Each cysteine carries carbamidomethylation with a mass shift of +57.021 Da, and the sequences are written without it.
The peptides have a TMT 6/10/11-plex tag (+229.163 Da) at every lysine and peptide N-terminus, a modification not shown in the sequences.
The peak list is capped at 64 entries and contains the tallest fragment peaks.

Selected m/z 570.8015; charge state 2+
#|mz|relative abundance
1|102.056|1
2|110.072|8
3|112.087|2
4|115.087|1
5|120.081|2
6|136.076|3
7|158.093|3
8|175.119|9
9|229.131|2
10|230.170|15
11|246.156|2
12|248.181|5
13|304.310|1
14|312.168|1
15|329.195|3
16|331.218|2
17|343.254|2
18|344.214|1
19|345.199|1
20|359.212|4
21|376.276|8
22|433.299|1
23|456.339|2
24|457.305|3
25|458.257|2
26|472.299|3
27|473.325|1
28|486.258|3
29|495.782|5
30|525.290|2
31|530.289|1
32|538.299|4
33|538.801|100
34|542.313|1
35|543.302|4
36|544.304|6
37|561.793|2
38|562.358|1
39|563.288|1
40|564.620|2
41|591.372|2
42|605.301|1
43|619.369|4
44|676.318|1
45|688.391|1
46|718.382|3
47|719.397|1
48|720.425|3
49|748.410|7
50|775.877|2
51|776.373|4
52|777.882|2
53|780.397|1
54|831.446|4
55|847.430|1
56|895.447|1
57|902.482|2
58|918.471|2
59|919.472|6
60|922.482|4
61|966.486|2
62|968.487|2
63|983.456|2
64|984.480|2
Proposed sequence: ELFEM(ox)AR
How sure: 0.99
Mods: oxidation on M5
Monoisotopic mass: 1139.5848 Da
Precursor mass error: +3.2 ppm
Bond coverage: 6 of 6
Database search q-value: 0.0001
Protein match: 26S proteasome regulatory subunit 7 (Psmc2, Q63347)
Protein positions: 259-265
Labelled peaks:
102.056 immonium E
112.087 immonium R-NH3
120.081 immonium F
158.093 y1-NH3
175.119 y1
229.131 y2-NH3
230.170 whole tag
246.156 y2
329.195 y3-CH4SO
331.218 a1
359.212 b1
472.299 b2
538.801 prec-CH4SO++
561.793 prec-H2O++
591.372 a3
619.369 b3
748.410 b4
831.446 b5-CH4SO
895.447 b5
902.482 b6-CH4SO
966.486 b6

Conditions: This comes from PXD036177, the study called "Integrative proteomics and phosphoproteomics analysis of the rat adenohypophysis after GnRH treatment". The origin of the sample is Rattus norvegicus. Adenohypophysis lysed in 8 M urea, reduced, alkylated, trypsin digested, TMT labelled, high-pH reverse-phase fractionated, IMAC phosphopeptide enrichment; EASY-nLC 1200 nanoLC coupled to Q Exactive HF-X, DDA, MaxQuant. Recorded for this sample: material: adenohypophysis; multiplexed conditions: negative control and GnRH (gonadorelin) treated. The proteins had been digested by trypsin. Precursor fragmentation: HCD.